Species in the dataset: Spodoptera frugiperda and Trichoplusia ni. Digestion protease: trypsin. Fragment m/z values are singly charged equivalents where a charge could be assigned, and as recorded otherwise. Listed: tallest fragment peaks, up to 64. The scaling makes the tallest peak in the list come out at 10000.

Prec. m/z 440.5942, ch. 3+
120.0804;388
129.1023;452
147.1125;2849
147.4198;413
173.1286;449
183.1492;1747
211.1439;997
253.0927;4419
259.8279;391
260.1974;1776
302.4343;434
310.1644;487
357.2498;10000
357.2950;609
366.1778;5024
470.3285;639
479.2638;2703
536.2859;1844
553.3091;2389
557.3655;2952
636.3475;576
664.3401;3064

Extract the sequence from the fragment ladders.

Precursor (3+) at m/z 440.5942: neutral mass 1318.761 Da.

y series | from C-terminus | start H2O + H+ (19.018):
y1 147.1125: +128.0947 = K
y2 260.1974: +113.0849 = L/I
y3 357.2498: +97.0524 = P
y4 470.3285: +113.0787 = L/I
y5 557.3655: +87.0370 = S
What remains between the final y ion and the whole peptide (MH+)? 762.40 = unidentified residues

Start at 1.007 (a proton) and follow the b series from the N-terminus:
b2 253.0927: +252.0854 = a gap that could be D + H
b3 366.1778: +113.0851 = L/I
b4 479.2638: +113.0860 = L/I
b5 536.2859: +57.0221 = G
b6 664.3401: +128.0542 = Q

Given the precursor mass, the b ion at 664.3401 and the y ion at 557.3655 break bonds that are 99.07 apart: V

Reading, N- to C-terminus: <gap 252.0854>LLGQVSLPLK (unresolved stretches are given as masses). L stands for leucine or isoleucine, which have the same mass.

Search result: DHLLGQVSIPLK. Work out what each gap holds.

252.0854 Da is DH, whose residues add up to 252.086.
The peptide's calculated mass is 1318.761 Da.

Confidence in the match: secure, 99%
Peak identities: 357.25 y3; 366.18 b3; 253.09 b2; 664.34 b6; 557.37 y5; 147.11 y1; 479.26 b4; 536.29 b5; 260.20 y2; 183.15 internal IP-CO; 211.14 internal IP; 470.33 y4; 636.35 a6; 129.10 y1-H2O